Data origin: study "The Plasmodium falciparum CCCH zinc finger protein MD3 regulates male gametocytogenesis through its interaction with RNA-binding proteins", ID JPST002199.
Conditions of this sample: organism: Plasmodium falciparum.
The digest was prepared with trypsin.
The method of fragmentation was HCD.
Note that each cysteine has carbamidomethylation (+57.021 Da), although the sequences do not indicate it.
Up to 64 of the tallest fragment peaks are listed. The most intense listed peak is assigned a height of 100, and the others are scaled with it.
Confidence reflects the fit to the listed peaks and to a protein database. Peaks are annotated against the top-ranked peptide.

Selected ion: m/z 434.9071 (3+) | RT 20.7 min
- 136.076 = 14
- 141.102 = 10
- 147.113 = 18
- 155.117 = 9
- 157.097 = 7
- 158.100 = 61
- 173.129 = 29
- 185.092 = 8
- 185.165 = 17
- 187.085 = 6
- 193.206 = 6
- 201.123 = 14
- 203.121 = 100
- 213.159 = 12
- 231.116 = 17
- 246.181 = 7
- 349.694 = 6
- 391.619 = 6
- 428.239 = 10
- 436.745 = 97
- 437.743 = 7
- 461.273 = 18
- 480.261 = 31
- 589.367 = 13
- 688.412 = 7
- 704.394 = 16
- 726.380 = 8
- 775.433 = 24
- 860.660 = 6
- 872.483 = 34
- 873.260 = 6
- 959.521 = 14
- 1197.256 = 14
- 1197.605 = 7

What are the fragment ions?
147.113 = y1, 157.097 = SP-CO internal, 173.129 = LS-CO internal, 185.092 = SP internal, 185.165 = VL-CO internal, 201.123 = LS internal, 203.121 = a2, 213.159 = VL internal, 231.116 = b2, 246.181 = y2, 436.745 = y8²⁺, 461.273 = y4, 480.261 = y9²⁺, 589.367 = y5, 704.394 = y6, 775.433 = y7, 872.483 = y8, 959.521 = y9

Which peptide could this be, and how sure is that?
MVLSPADKTNVK
Probability: 99%

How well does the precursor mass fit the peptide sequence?
theoretical_mz=434.9077; error=-1.4 ppm.

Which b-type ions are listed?
b2.

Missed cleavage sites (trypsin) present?
The missed-cleavage count is 1, with no cut after K8.

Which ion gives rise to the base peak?
m/z 203.121 = a2; the first 2 residues (MV), charge 1+, minus CO.